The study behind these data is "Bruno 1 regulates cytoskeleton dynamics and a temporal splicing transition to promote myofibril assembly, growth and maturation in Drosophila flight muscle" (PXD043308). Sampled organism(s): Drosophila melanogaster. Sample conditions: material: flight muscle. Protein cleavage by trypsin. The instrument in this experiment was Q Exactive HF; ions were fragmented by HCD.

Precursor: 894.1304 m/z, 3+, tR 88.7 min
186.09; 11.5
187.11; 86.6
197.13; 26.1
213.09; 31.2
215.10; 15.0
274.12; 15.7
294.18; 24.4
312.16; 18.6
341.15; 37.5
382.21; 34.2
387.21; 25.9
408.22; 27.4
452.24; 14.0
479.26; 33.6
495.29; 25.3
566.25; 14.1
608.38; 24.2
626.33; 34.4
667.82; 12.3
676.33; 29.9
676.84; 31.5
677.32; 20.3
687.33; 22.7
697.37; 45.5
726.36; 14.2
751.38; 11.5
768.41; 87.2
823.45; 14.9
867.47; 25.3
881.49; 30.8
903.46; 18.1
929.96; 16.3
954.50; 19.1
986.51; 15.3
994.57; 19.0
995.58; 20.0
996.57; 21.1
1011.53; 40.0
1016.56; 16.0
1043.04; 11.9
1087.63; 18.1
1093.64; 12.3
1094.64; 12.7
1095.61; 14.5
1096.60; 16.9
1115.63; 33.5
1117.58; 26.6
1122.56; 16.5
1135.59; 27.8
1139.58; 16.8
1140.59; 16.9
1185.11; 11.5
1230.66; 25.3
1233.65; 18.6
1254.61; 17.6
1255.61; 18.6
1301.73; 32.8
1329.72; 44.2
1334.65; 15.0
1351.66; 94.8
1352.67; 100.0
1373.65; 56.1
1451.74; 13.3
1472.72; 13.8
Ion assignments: no ion series assigned
Likeliest peptide: unassigned
Neutral mass: 2679.369 Da